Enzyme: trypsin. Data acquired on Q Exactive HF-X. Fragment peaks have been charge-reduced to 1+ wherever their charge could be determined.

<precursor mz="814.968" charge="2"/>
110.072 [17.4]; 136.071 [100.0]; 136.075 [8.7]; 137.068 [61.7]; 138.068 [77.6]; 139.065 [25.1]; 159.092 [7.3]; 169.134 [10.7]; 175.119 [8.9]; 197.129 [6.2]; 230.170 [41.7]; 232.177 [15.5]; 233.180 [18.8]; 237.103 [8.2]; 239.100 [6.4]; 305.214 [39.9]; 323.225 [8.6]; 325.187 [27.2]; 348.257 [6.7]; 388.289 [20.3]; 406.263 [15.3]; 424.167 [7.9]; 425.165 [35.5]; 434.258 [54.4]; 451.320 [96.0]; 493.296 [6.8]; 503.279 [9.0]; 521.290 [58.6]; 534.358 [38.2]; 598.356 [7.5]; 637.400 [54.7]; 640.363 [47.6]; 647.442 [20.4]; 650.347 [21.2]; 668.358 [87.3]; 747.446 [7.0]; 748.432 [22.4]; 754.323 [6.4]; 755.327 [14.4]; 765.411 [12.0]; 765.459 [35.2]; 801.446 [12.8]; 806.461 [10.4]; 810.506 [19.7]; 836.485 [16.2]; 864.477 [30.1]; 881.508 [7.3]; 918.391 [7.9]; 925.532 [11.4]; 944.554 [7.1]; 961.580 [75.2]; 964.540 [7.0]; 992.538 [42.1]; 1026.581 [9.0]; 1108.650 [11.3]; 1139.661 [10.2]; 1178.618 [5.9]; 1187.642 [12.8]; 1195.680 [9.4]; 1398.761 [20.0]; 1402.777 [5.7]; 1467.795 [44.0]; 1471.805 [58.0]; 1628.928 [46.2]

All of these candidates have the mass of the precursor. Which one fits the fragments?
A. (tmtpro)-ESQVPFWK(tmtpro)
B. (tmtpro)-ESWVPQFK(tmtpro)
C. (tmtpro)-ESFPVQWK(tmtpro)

It is C, (tmtpro)-ESFPVQWK(tmtpro).

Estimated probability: 99%
Matched peaks:
159.092  immonium W
169.134  internal-PV-CO
197.129  internal-PV
305.214  intact tag
325.187  internal-PVQ
406.263  a1
434.258  b1
451.320  y1
493.296  a2
503.279  b2-H2O
521.290  b2
637.400  y2
640.363  a3
650.347  b3-H2O
668.358  b3
747.446  y3-H2O
748.432  y3-NH3
765.411  b4
765.459  y3
806.461  prec-NH3²⁺
836.485  a5
864.477  b5
944.554  y5-NH3
961.580  y5
964.540  a6
992.538  b6
1108.650  y6
1178.618  b7
1195.680  y7
1628.928  prec